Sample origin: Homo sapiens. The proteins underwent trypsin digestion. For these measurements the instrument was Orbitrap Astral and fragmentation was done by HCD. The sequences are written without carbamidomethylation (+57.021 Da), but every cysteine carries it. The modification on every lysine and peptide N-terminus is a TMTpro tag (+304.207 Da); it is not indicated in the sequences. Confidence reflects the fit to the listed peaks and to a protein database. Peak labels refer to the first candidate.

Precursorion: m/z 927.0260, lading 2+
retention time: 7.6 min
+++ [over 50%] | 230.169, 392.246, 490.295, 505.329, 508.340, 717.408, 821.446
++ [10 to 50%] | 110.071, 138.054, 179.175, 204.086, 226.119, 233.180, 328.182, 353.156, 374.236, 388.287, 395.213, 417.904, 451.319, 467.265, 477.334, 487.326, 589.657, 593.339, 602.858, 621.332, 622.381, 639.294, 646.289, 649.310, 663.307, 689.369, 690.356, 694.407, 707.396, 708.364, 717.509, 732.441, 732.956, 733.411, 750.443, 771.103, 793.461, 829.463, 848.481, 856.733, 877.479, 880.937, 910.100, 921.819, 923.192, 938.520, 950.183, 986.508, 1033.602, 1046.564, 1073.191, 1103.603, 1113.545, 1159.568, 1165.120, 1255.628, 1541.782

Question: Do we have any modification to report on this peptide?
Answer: None to report.

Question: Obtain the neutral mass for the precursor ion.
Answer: By the relation M = (m/z − 1.00728) × 2, M is 1852.037 Da.

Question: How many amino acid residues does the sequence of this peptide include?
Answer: Number of residues: 11.

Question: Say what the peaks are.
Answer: b4 at 717.408 | b2 at 505.329 | b1 at 392.246 | y2 at 508.340 | y6-17^2 at 467.265 | y1 at 451.319 | y4 at 750.443 | a2 at 477.334 | b7 at 1103.603 | y3 at 622.381 | y4-17 at 733.411

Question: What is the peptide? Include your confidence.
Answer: SLPDWTVQNGK - 0.99

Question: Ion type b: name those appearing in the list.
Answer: b1, b2, b4 and b7.

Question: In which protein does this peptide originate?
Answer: Platelet endothelial cell adhesion molecule (PECAM1, P16284), residues 41 to 51.

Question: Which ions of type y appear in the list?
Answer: y1, y2, y3 and y4.